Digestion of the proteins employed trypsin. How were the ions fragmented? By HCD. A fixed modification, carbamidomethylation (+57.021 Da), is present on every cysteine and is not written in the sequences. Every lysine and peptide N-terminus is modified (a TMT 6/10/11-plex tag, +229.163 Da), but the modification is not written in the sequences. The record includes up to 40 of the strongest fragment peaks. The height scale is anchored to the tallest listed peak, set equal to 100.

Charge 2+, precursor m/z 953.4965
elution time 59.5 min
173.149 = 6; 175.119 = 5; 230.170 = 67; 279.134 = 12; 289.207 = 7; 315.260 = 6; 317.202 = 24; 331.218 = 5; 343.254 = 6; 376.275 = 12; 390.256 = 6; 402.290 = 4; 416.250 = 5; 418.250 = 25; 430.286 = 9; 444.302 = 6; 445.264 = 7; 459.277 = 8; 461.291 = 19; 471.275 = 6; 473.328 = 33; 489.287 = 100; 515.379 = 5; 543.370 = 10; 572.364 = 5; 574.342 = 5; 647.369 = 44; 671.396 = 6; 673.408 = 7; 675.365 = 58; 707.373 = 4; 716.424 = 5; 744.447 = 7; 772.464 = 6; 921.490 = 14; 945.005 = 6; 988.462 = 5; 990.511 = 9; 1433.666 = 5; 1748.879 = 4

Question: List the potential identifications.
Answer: SILNSMDAENEPK, 0.90

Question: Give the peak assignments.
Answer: whole tag (230.170), y2 (473.328), b1 (317.202), y1 (376.275), b3 (543.370), b2 (430.286), b7 (990.511), b5 (744.447), a1 (289.207), b11 (1433.666), a3 (515.379), a2 (402.290)

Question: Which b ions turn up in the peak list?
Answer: b1, b2, b3, b5, b7 and b11.

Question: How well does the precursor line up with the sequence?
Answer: Using the theoretical m/z of 953.5032, one obtains an error of -7.1 ppm.

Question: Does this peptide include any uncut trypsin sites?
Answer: Missed cleavages: none.